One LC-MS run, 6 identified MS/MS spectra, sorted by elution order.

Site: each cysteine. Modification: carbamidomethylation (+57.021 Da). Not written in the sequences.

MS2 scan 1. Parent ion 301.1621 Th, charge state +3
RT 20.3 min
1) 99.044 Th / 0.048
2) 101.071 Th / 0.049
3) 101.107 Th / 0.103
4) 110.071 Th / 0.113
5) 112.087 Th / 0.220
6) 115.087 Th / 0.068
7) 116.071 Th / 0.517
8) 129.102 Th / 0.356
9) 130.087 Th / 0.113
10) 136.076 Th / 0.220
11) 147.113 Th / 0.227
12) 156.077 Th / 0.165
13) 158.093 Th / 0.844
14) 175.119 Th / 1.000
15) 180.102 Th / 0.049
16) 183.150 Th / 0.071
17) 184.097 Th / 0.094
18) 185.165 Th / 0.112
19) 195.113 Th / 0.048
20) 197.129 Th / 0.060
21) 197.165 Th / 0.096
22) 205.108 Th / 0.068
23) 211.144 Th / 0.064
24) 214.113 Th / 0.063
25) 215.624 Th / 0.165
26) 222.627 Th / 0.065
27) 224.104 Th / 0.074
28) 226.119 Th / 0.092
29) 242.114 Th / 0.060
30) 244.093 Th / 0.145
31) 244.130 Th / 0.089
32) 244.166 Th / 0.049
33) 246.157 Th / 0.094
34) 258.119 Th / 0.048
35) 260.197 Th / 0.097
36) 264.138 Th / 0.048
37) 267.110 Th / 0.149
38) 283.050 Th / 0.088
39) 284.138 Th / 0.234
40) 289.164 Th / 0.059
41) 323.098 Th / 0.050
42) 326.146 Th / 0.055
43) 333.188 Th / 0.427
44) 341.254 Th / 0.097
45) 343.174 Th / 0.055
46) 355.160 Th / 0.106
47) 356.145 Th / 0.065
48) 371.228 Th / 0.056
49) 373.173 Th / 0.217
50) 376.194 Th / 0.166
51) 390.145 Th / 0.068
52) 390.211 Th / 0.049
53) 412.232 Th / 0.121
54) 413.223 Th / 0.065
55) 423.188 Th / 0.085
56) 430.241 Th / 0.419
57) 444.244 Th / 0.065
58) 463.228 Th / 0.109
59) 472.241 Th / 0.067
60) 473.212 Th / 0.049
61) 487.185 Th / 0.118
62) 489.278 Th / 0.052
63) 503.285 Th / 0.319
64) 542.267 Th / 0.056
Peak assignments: 175.119 = y_1 +R | 246.157 = y_2 +A | 333.188 = y_3 +S | 430.241 = y_4 +P | 215.624 = y_4(2+) | 244.130 = b_2 +KD | 373.173 = b_3 +E | 472.241 = b_4 +V | 158.093 = y_1-NH3 | 412.232 = y_4-H2O | 226.119 = b_2-H2O | 355.160 = b_3-H2O | 356.145 = b_3-NH3 | 101.107 = a_1 | 444.244 = a_4 | 197.129 = internal VP | 112.087 = imm(R-NH3)
Candidate sequences:
- KDEVPSAR 99%
Error: -2.2 ppm
Measured neutral mass: 900.464 Da

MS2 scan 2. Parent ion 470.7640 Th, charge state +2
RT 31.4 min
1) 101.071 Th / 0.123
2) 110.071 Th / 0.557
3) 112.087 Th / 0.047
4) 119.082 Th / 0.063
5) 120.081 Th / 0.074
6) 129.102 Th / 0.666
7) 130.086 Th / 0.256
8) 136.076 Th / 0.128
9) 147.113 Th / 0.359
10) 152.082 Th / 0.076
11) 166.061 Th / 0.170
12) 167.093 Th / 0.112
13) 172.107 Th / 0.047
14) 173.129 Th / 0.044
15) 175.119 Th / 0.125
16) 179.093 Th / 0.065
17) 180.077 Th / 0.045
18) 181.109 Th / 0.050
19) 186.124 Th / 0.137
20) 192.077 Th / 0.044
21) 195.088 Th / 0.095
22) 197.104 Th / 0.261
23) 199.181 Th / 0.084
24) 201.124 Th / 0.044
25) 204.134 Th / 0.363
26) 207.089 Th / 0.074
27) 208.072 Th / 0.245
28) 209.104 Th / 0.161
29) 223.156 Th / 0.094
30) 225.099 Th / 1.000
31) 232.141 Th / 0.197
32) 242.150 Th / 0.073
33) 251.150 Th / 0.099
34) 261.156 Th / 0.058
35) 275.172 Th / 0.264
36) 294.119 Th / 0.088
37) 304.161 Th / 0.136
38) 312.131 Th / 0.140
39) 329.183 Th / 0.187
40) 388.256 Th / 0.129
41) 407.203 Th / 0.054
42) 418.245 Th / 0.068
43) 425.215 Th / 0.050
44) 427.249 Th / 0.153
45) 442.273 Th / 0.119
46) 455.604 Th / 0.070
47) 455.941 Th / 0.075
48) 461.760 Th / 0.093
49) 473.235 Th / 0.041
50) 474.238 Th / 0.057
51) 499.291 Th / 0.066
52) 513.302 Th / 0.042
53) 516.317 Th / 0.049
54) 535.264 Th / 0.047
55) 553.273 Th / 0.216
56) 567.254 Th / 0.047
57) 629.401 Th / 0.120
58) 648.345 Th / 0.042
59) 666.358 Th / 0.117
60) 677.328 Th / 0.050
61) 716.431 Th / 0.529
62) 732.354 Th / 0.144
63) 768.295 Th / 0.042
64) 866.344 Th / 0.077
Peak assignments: 147.113 = y_1 +K | 204.134 = y_2 +G | 275.172 = y_3 +A | 388.256 = y_4 +L | 516.317 = y_5 +Q | 629.401 = y_6 +L | 716.431 = y_7 +S | 427.249 = y_8(2+) +H | 225.099 = b_2 +SH | 312.131 = b_3 +S | 425.215 = b_4 +L | 553.273 = b_5 +Q | 666.358 = b_6 +L | 129.102 = y_1-H2O | 130.086 = y_1-NH3 | 186.124 = y_2-H2O | 499.291 = y_5-NH3 | 418.245 = y_8-H2O(2+) | 207.089 = b_2-H2O | 294.119 = b_3-H2O | 407.203 = b_4-H2O | 535.264 = b_5-H2O | 648.345 = b_6-H2O | 197.104 = a_2 | 461.760 = p-H2O(2+) | 173.129 = internal SL-CO | 201.124 = internal SL | 242.150 = internal LQ | 329.183 = internal SLQ | 101.071 = imm(Q) | 110.071 = imm(H)
Candidate sequences:
- SHSLQLAGK 99%
Error: -0.4 ppm
Measured neutral mass: 939.513 Da

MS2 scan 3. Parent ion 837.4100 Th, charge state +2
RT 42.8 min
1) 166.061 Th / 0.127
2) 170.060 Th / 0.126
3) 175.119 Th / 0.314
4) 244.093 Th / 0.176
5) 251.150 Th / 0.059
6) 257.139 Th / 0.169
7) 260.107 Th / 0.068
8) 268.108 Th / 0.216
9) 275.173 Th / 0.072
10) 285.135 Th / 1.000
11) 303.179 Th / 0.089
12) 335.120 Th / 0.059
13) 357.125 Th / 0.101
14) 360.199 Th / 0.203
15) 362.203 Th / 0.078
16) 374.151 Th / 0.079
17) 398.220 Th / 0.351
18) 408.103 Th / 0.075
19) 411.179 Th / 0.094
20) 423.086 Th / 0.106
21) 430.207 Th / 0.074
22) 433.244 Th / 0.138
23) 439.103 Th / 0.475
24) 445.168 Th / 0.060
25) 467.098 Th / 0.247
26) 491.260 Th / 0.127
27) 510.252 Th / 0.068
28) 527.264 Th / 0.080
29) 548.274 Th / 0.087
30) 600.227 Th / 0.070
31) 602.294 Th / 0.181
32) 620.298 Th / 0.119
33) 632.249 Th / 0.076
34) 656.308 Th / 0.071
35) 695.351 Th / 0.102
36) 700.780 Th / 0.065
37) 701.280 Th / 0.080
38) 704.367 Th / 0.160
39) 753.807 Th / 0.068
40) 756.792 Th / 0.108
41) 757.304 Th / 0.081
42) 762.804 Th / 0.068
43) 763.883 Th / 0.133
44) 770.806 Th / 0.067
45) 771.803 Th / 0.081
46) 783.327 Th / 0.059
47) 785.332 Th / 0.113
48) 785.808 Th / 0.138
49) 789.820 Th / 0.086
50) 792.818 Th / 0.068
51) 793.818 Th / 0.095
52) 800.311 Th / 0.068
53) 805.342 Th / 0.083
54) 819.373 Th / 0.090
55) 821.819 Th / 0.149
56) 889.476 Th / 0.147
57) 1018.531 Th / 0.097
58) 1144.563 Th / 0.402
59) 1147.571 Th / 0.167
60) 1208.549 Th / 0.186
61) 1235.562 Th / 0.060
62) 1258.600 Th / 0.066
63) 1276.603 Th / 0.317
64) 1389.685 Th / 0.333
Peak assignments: 275.173 = y_3 +GAK | 362.203 = y_4 +S | 433.244 = y_5 +A | 548.274 = y_6 +D | 704.367 = y_8 +GV | 889.476 = y_10 +GK | 1018.531 = y_11 +E | 1147.571 = y_12 +E | 1276.603 = y_13 +E | 1389.685 = y_14 +I | 695.351 = y_14(2+) | 763.883 = y_15(2+) +H | 285.135 = b_2 +FH | 398.220 = b_3 +I | 527.264 = b_4 +E | 656.308 = b_5 +E | 785.332 = b_6 +E | 1258.600 = y_13-H2O | 257.139 = a_2 | 251.150 = internal HI
Candidate sequences:
- FHIEEEGKGVDASGAK 99%
Error: -0.1 ppm
Measured neutral mass: 1672.805 Da

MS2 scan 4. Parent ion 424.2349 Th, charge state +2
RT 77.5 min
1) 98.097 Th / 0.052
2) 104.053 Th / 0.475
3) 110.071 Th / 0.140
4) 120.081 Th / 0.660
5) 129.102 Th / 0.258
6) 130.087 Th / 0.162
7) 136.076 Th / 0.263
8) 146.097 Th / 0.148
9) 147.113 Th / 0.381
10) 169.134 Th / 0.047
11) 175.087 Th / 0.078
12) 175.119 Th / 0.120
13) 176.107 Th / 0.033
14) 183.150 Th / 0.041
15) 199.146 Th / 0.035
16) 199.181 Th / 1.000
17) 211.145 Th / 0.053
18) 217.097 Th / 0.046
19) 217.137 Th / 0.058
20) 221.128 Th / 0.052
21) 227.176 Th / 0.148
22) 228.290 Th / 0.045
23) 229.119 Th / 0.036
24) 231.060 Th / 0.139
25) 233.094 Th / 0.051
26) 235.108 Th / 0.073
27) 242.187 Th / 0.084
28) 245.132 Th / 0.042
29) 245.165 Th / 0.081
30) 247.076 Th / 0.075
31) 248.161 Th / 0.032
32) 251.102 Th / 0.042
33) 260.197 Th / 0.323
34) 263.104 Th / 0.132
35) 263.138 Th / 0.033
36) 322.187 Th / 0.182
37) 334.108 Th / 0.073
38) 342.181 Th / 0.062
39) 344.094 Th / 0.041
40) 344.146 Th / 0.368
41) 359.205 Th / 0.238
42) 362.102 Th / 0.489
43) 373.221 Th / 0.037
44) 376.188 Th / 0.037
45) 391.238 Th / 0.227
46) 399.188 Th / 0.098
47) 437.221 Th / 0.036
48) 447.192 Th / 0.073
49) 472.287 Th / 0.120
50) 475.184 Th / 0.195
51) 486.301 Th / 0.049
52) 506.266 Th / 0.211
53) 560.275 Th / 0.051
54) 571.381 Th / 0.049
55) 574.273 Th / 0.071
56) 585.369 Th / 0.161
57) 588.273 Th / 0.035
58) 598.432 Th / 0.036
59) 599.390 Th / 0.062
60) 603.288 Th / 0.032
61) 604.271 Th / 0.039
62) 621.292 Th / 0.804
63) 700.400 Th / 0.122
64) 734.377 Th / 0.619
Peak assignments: 147.113 = y_1 +K | 260.197 = y_2 +L | 391.238 = y_3 +M | 506.266 = y_4 +D | 621.292 = y_5 +D | 734.377 = y_6 +L | 227.176 = b_2 +LL | 588.273 = b_5 +DDM | 129.102 = y_1-H2O | 130.087 = y_1-NH3 | 242.187 = y_2-H2O | 603.288 = y_5-H2O | 604.271 = y_5-NH3 | 199.181 = a_2 | 560.275 = a_5 | 217.137 = internal ML-CO | 229.119 = internal LD | 231.060 = internal DD | 245.132 = internal ML | 247.076 = internal DM | 344.146 = internal LDD | 362.102 = internal DDM | 475.184 = internal LDDM | 104.053 = imm(M)
Candidate sequences:
- LLDDMLK 99%
Error: +3.7 ppm
Measured neutral mass: 846.455 Da

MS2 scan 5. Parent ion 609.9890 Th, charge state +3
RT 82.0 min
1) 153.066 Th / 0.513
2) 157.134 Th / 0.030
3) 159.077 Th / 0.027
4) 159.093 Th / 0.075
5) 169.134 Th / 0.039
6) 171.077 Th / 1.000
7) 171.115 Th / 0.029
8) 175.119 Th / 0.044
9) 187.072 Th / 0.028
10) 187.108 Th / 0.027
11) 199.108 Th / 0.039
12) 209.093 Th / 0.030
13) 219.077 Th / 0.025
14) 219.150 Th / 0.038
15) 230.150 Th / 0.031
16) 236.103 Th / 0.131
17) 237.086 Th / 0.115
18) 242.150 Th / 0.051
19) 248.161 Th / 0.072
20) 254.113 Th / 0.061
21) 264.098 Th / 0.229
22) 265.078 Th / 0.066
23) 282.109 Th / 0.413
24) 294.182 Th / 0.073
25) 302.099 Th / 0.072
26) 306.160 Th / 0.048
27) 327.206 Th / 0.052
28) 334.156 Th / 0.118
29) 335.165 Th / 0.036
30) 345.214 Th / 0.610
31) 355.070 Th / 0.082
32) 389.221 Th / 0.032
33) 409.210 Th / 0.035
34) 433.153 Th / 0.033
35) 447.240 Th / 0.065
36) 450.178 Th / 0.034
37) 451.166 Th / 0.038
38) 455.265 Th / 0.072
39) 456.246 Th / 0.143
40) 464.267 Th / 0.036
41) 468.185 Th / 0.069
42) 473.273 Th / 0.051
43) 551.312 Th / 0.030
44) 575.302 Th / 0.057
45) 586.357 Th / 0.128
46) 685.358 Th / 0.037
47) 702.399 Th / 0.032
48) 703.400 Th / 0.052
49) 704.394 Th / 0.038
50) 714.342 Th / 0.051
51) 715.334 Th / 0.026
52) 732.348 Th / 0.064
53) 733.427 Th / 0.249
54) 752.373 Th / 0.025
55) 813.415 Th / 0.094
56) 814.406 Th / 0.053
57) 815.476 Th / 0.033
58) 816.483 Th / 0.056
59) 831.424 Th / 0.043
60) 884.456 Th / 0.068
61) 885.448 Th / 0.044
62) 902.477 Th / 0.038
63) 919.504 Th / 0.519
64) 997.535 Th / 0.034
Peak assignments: 294.182 = y_2 +FK | 409.210 = y_3 +D | 685.358 = y_5 +YI | 813.415 = y_7 +GA | 884.456 = y_8 +A | 997.535 = y_9 +I | 230.150 = b_2 +TK | 732.348 = b_7 | 831.424 = b_8 +V | 714.342 = b_7-H2O | 715.334 = b_7-NH3
Candidate sequences:
- TKETGNTVIAGAYIDFK 90%
Error: +2.0 ppm
Measured neutral mass: 1826.945 Da

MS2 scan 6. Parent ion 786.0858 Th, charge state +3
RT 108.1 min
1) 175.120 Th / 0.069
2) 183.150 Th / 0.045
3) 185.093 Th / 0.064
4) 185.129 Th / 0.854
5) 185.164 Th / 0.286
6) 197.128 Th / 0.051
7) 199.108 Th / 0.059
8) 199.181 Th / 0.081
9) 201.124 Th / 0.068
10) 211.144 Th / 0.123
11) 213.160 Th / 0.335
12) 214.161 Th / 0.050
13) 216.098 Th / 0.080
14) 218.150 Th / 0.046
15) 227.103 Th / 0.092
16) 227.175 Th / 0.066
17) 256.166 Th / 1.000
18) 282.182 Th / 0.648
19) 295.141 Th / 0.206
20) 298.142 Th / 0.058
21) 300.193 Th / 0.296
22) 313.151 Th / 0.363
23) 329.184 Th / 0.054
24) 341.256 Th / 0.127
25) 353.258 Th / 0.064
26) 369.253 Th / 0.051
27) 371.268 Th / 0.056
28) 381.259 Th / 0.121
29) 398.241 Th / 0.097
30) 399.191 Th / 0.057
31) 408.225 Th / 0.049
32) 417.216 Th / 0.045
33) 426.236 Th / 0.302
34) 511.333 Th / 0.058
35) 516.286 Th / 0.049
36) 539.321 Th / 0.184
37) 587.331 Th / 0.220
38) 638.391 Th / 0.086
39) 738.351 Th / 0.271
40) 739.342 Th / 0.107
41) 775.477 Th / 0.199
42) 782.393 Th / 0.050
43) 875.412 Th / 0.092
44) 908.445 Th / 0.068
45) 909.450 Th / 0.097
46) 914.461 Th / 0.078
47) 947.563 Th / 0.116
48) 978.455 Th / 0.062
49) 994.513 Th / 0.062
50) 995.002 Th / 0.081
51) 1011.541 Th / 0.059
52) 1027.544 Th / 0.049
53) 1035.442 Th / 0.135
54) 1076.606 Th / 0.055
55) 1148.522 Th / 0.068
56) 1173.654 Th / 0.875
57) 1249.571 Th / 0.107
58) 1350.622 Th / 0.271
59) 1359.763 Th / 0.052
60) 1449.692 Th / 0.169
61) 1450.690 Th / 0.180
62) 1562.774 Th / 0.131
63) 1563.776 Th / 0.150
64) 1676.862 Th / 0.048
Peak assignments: 218.150 = y_2 +AK | 738.351 = y_6 | 875.412 = y_7 +H | 1035.442 = y_8 +C | 1148.522 = y_9 +I | 1249.571 = y_10 +T | 1350.622 = y_11 +T | 1449.692 = y_12 +V | 1562.774 = y_13 +L | 994.513 = y_17(2+) | 185.129 = b_2 +IA | 256.166 = b_3 +A | 369.253 = b_4 +L | 201.124 = y_2-NH3 | 341.256 = a_4 | 282.182 = internal ALP | 295.141 = internal PSQ-H2O | 313.151 = internal PSQ | 329.184 = internal SQI | 426.236 = internal LPSQ | 539.321 = internal PSQIL | 638.391 = internal PSQILV | 1450.690 = y_12 13C | 1563.776 = y_13 13C
Candidate sequences:
- IAALPSQILVTTICHPMEYAK 99%
Error: +1.1 ppm
Measured neutral mass: 2355.236 Da
Another precursor seems to contribute: VLSVPEATPFTAVLK (2+, m/z 786.46): 213.160 = b_2 | 300.193 = b_3 | 775.477 = y_7 | 947.563 = y_9 | 1076.606 = y_10 | 1173.654 = y_11 | 1359.763 = y_13

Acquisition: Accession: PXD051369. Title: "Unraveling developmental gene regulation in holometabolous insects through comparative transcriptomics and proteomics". Sample from Bombyx mori. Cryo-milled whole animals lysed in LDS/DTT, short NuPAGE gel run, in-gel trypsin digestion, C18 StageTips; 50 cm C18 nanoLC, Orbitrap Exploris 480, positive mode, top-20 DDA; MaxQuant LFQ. Conditions of this sample: material: whole animal; time: egg, freshly laid (white); stage: egg. Digest: trypsin. Setup: Orbitrap Exploris 480, HCD.